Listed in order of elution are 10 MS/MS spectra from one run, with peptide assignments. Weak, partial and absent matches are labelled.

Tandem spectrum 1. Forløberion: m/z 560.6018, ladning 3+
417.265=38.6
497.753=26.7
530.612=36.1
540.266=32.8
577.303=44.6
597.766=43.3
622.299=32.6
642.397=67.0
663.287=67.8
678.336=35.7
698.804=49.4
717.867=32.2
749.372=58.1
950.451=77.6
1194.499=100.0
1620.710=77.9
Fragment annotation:
1194.499: y10
950.451: y8
663.287: y11++
749.372: y6
698.804: y12++
597.766: y10++
417.265: y3
678.336: y5
Suggested sequence: GILAMDESNATC(+57.02)GK(+57.02)R
Estimated confidence: likely, 70%
Runners-up: none close
Measured neutral mass: 1678.784 Da

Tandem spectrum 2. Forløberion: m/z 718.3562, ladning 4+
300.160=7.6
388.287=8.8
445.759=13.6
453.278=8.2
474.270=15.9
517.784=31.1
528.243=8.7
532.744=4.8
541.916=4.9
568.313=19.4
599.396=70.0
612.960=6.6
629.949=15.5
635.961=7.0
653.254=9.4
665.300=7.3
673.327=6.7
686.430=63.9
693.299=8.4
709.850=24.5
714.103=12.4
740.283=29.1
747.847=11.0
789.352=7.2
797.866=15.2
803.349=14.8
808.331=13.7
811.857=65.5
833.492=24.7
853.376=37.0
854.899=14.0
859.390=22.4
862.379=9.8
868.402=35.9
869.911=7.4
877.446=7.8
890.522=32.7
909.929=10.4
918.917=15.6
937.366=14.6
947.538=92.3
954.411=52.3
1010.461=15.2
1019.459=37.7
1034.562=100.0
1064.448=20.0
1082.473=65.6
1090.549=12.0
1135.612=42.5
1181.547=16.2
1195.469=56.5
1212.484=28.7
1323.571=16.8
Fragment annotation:
1034.562: y10
947.538: y9
599.396: y5
811.857: b15++
686.430: y6
1195.469: b11
1135.612: y11
1019.459: b20++
868.402: b16++
890.522: y8
517.784: y10++
833.492: y7
859.390: b16-H2O++
568.313: y11++
1323.571: b12
474.270: y9++
918.917: b17++
1010.461: b20-H2O++
803.349: b15-NH3++
937.366: b8
808.331: b7
445.759: y8++
714.103: prec-NH3++++
909.929: b17-H2O++
388.287: y3
693.299: b6
665.300: a6
612.960: b17+++
Suggested sequence: SHSEVH(+15.99)DESGNKIGEITSGGFSPNLKK
Estimated confidence: long shot, 35%
Runners-up: SH(+15.99)SEVHDESGNKIGEITSGGFSPNLKK - long shot, 35%
The site of the modification is ambiguous.
Measured neutral mass: 2869.396 Da

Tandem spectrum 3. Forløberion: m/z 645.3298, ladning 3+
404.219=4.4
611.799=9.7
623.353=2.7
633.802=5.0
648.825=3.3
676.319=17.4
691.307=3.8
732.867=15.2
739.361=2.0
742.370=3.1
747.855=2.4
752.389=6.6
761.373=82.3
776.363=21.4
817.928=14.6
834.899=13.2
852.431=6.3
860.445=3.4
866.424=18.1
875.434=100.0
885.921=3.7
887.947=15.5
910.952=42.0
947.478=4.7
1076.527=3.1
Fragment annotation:
875.434: y14++
910.952: y15++
776.363: y5-NH3
866.424: y14-H2O++
732.867: y12++
817.928: y13++
Suggested sequence: IADR(+14.02)GAEFVPAREWM(+15.99)R
Estimated confidence: long shot, 15%
Runners-up: IADR(+14.02)GAEFVPAREW(+15.99)MR - long shot, 5%
The site of the modification is ambiguous.
Measured neutral mass: 1932.968 Da

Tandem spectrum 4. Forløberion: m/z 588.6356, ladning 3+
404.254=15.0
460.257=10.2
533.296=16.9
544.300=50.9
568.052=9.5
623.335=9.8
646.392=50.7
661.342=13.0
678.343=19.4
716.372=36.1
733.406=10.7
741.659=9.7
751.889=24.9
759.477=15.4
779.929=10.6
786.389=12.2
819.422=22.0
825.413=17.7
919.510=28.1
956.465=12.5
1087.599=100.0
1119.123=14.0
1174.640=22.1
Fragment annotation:
1087.599: y9
544.300: y9++
646.392: y5
716.372: y13++
919.510: y7
751.889: y14++
1174.640: y10
825.413: y15++
759.477: y6
460.257: y7++
623.335: y11++
Suggested sequence: LM(+15.99)ADAASPAC(+57.02)ILETRK isolated at M+1
Estimated confidence: near certain, 99%
Runners-up: none close
Intensity explained: 69%; Bond coverage: 9 of 15; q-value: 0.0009; Measured neutral mass: 1762.885 Da (M+1 peak)

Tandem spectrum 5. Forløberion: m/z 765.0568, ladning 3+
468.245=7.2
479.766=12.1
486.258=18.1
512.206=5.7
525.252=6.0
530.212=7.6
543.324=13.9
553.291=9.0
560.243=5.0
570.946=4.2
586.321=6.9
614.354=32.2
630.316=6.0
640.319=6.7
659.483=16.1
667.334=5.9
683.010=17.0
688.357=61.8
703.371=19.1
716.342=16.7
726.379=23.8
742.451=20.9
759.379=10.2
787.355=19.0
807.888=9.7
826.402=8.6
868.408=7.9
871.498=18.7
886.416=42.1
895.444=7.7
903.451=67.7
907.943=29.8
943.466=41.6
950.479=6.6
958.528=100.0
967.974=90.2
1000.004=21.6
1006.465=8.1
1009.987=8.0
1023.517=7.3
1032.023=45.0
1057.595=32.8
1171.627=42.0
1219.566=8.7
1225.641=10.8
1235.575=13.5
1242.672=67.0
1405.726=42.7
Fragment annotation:
958.528: y9
967.974: y18++
903.451: y17++
1242.672: y12
1032.023: y19++
1405.726: y13
886.416: b8
1171.627: y11
1057.595: y10
614.354: y6
742.451: y7
703.371: y13++
787.355: b7
871.498: y8
486.258: b4
543.324: y5
479.766: y9++
1225.641: y12-NH3
868.408: b8-H2O
1023.517: y19-NH3++
468.245: b4-H2O
586.321: y11++
525.252: b9++
Suggested sequence: DLKEGDEVYANVSEKALEGPK isolated at M+2
Estimated confidence: near certain, 99%
Runners-up: none close
Intensity explained: 67%; Bond coverage: 13 of 20; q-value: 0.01; Measured neutral mass: 2292.149 Da (M+2 peak)

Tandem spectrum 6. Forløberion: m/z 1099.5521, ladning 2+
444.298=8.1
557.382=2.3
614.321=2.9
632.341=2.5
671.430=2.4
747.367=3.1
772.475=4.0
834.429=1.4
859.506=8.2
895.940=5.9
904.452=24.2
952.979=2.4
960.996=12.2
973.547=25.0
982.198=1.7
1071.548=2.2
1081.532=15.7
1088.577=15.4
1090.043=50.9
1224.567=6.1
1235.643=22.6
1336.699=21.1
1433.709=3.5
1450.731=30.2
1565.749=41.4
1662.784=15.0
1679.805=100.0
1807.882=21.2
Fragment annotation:
1679.805: y15
1090.043: prec-H2O++
1565.749: y14
1450.731: y13
973.547: y9
904.452: y16++
1235.643: y11
1807.882: y16
1336.699: y12
1088.577: y10
1662.784: y15-NH3
960.996: y17++
859.506: y8
444.298: y4
1224.567: b10
895.940: y16-NH3++
772.475: y7
1433.709: y13-NH3
747.367: b6
614.321: b5-H2O
632.341: b5
671.430: y6
557.382: y5
1071.548: y10-NH3
Suggested sequence: EFIKNDNTFDNSTNIAVVR isolated at M+1
Estimated confidence: near certain, 99%
Runners-up: none close
Intensity explained: 95%; Bond coverage: 14 of 18; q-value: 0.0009; Measured neutral mass: 2197.090 Da (M+1 peak)

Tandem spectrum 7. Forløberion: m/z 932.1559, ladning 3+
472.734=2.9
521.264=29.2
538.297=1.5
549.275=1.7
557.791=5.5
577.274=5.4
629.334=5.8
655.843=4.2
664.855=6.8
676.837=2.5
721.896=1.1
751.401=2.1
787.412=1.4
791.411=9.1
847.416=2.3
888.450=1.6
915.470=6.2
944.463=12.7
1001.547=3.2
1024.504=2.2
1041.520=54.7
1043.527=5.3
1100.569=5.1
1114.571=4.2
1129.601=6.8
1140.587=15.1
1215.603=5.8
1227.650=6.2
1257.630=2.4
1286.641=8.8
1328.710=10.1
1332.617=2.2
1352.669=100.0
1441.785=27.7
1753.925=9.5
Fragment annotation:
1352.669: y13
1041.520: y10
521.264: y10++
1441.785: b14
1140.587: y11
944.463: y9
1328.710: b13
791.411: b8
664.855: b13++
1129.601: b11
629.334: b12++
577.274: internal PGDHGL
655.843: b13-H2O++
1001.547: b10
472.734: y9++
676.837: y13++
847.416: y8
1024.504: y10-NH3
888.450: b9
538.297: internal PLQQA
Suggested sequence: TLPGDHGLPLQQALPDVPPGMAEAVNR isolated at M+1
Estimated confidence: very likely, 90%
Runners-up: none close
Intensity explained: 82%; Bond coverage: 11 of 26; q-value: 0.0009; Measured neutral mass: 2793.446 Da (M+1 peak)

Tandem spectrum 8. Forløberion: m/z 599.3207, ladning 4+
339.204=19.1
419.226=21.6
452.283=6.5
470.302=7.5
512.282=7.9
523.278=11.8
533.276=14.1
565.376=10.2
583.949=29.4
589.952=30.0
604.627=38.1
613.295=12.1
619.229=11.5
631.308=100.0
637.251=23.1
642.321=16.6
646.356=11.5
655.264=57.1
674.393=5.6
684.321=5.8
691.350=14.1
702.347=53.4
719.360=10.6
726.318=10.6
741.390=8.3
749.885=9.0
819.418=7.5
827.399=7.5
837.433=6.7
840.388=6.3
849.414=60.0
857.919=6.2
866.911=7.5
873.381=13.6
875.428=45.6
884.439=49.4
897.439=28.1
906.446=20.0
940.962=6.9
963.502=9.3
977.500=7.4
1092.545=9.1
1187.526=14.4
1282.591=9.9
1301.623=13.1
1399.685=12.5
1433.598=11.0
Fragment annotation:
631.308: y6
849.414: y8
702.347: y7
604.627: y17+++
897.439: y17-H2O++
419.226: y4
906.446: y17++
339.204: b4-H2O
642.321: y18+++
1187.526: y11
691.350: y13-H2O++
1399.685: y13
613.295: y6-H2O
565.376: b6-H2O
1282.591: y12-H2O
749.885: y14++
470.302: b5
977.500: y9
452.283: b5-H2O
857.919: y16++
684.321: y7-H2O
Suggested sequence: GVSLLLPTDVVIADKFAPDANSK + an aluminium ion in place of three protons (+23.958 Da) (site open)
Estimated confidence: very likely, 90%
Runners-up: none close
Measured neutral mass: 2393.254 Da

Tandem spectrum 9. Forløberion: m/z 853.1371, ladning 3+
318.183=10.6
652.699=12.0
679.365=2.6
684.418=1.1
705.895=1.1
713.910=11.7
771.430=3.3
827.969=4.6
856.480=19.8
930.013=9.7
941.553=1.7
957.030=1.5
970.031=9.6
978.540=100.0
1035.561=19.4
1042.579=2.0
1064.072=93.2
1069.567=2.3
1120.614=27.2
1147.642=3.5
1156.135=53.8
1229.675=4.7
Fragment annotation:
978.540: y18++
1064.072: y20++
1156.135: y22++
1120.614: y21++
856.480: y16++
1035.561: y19++
713.910: y13++
318.183: b3
930.013: y17++
970.031: y18-NH3++
1229.675: y23++
827.969: y15++
771.430: y14++
941.553: y9-NH3
684.418: y6-NH3
Suggested sequence: VFAIGNPFGLDH(+15.99)TLTTGVISGLRR
Estimated confidence: long shot, 35%
Runners-up: none close
Measured neutral mass: 2556.389 Da

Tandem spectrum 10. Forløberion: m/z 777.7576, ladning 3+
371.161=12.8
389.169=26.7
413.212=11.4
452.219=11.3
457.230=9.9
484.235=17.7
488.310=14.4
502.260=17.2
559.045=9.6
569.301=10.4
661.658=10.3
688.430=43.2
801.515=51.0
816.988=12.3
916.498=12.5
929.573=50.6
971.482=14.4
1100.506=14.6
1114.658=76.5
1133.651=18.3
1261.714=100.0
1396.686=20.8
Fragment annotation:
1261.714: y11
1114.658: y10
801.515: y7
929.573: y8
688.430: y6
389.169: b4
484.235: b5-H2O
502.260: b5
488.310: y4
971.482: b10
371.161: b4-H2O
569.301: internal PESVGV
Suggested sequence: SSVDLPESVGVFGQQISLS(+27.99)LLK
Estimated confidence: long shot, 35%
Runners-up: none close
Measured neutral mass: 2330.251 Da

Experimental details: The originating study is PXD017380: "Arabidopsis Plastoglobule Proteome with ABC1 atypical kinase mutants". Organism(s): Arabidopsis thaliana. The sample: strain: Col-0; time: 2.5 weeks growth; medium: soil, 16 hour photoperiod. Digestion enzyme: trypsin. Tandem mass spectra were obtained on Q Exactive.